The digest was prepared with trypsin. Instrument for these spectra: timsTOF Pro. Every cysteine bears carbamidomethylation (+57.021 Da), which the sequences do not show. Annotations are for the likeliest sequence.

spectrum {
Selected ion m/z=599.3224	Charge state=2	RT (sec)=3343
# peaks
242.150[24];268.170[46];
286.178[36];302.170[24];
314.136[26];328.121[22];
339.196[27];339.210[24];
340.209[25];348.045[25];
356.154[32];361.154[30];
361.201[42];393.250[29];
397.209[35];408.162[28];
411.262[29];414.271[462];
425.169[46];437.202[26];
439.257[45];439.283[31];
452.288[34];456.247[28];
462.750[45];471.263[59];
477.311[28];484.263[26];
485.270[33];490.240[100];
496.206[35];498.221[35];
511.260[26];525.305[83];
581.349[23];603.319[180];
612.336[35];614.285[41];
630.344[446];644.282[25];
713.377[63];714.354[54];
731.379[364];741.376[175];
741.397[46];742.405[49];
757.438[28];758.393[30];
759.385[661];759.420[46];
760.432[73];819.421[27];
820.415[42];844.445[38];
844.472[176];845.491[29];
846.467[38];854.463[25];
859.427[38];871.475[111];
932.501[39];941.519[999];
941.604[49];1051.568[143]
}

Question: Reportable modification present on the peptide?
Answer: Nope.

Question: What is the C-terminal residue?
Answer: Arginine (R).

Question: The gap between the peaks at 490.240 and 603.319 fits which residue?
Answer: The observed gap, 113.079, agrees with the residue mass of leucine or isoleucine (L/I), 113.084.

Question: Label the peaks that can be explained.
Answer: 361.201 [y_2+ +WR] | 490.240 [y_3+ +E] | 603.319 [y_4+ +L] | 731.379 [y_5+ +Q] | 844.472 [y_6+ +I] | 941.519 [y_7+ +P] | 471.263 [y_7++] | 713.377 [y_5-H2O+] | 714.354 [y_5-NH3+] | 462.750 [y_7-NH3++] | 1051.568 [y_8-H2O+] | 819.421 [b_8-H2O+] | 820.415 [b_8-NH3+] | 452.288 [PIQL internal]

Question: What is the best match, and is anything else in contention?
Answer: GAQPIQLEWR - 0.99

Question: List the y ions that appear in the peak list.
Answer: y2, y3, y4, y5, y6 and y7.

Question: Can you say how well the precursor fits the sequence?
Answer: We calculate m/z 599.3224, so the error is 0.0 ppm.

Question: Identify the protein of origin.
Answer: Basement membrane-specific heparan sulfate proteoglycan core protein-like (LOC116042808, A0A8C9YEX3, Sander lucioperca), residues 48 to 57.

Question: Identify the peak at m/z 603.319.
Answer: The peak at m/z 603.319 comes from y_4+, that is, the last 4 residues (LEWR), charge 1+.